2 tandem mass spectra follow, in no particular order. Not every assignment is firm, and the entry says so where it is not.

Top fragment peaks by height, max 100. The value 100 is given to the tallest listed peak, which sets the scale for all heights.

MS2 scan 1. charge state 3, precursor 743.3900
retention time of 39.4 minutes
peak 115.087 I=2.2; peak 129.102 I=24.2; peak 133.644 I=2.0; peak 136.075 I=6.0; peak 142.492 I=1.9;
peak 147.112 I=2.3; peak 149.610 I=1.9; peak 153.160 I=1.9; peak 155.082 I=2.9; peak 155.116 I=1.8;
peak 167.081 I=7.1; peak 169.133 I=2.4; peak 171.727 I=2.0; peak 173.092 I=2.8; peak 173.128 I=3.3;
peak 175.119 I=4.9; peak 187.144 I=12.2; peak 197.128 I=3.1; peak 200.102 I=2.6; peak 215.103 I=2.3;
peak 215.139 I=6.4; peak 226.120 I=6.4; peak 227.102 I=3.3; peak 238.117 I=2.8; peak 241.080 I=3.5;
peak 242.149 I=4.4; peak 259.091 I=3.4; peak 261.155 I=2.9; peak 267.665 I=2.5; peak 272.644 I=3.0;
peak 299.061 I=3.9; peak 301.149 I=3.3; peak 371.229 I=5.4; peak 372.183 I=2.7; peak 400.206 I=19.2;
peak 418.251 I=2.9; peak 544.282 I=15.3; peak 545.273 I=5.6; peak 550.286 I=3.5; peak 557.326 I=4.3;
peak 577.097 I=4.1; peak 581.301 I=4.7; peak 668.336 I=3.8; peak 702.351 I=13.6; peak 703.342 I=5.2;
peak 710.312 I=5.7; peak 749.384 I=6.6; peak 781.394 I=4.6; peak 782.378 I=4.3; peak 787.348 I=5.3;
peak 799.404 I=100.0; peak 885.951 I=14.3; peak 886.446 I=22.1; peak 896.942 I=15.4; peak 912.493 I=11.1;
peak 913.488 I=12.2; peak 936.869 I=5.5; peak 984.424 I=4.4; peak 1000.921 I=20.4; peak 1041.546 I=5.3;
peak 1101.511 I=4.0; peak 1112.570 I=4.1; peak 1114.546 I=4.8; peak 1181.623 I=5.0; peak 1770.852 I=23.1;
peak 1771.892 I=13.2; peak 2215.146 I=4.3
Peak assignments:
- int TA-18, 155.082
- int TA, 173.092
- y1, 175.119
- a2, 187.144
- b2-18, 197.128
- b2, 215.139
- int PQ, 226.120
- int EE-18, 241.080
- int EE, 259.091
- y5^2, 272.644
- y8^2, 400.206
- y5, 544.282
- b10-17^2, 550.286
- b5, 557.326
- y7, 702.351
- y8-18, 781.394
- y8-17, 782.378
- y8, 799.404
- y17^2, 885.951
- y17^2 iso1, 886.446
- y9, 912.493
- y10, 1041.546
- y11, 1112.570
Putative peptide: TLDKVSLEETAQ(+0.98)LPSAPQGSR, 75%; TLDKVSLEETAQLPSAPQGSR as its M+1 isotope, 15%

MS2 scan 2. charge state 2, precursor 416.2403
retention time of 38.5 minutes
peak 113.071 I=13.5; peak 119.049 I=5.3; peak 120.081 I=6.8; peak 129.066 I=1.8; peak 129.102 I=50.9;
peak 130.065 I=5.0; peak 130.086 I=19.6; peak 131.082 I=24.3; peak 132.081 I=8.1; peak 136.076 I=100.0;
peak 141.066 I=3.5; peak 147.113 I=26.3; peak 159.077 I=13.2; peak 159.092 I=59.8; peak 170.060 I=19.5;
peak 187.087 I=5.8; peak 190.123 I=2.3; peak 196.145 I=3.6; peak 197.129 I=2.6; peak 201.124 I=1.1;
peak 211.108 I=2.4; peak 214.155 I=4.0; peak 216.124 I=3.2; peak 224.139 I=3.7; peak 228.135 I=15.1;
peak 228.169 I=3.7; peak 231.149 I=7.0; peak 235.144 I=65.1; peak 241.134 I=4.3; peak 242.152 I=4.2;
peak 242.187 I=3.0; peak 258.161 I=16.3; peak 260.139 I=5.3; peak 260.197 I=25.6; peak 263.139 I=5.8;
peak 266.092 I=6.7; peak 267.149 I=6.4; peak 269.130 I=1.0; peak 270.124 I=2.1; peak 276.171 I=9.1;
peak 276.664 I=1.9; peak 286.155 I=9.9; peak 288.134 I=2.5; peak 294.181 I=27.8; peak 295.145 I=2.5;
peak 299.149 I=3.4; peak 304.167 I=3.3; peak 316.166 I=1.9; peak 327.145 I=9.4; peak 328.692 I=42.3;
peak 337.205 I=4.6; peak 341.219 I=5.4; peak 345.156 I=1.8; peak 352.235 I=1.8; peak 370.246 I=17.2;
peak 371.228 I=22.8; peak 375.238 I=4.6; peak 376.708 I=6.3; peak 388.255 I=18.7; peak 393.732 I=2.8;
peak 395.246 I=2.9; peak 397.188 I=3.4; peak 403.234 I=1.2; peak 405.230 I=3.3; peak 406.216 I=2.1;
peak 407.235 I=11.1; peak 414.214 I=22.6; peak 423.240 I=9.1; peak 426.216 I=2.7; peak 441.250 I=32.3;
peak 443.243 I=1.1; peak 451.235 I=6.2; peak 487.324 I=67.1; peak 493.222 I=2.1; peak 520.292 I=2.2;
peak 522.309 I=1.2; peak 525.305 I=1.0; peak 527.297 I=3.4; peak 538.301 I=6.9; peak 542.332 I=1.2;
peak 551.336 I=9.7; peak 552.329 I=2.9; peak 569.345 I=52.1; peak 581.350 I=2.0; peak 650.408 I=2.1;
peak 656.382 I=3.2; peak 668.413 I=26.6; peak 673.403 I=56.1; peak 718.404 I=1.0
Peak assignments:
- imm(F), 120.081
- y1-18, 129.102
- y1-17, 130.086
- imm(Y), 136.076
- y1, 147.113
- a2, 235.144
- b2, 263.139
- y2-18, 276.171
- y4-17^2, 276.664
- y2, 294.181
- int VKF, 375.238
- p-18^2, 407.235
- y3-18, 423.240
- y3, 441.250
- b4-18, 520.292
- int VKFF, 522.309
- b4, 538.301
- y4-18, 551.336
- y4, 569.345
- y5, 668.413
Putative peptide: YVKFFK, 95%

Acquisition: Organism(s): Homo sapiens. Protease used: trypsin. Which fragmentation method? HCD.